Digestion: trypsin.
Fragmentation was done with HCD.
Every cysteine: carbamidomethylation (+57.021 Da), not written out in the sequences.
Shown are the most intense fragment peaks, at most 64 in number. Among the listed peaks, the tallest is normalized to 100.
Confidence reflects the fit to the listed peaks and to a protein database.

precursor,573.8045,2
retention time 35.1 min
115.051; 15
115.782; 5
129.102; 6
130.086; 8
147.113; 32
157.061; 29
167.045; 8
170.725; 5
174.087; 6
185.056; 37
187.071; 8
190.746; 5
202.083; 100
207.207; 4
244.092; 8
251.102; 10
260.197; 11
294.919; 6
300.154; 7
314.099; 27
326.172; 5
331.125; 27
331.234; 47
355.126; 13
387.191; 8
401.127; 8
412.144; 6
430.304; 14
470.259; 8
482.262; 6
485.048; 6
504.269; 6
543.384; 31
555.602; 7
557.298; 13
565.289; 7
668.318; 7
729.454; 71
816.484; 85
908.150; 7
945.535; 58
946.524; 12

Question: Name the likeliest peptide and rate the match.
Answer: SNESGELVAIK (99%)

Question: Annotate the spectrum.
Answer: y1-H2O (129.10); y1-NH3 (130.09); y1 (147.11); a2 (174.09); b2-NH3 (185.06); internal GE (187.07); b2 (202.08); internal NE (244.09); y2 (260.20); internal GEL (300.15); b3-NH3 (314.10); b3 (331.13); y3 (331.23); internal SGEL (387.19); b4-NH3 (401.13); y4 (430.30); y5 (543.38); prec-NH3²⁺ (565.29); y7 (729.45); y8 (816.48); y9 (945.54)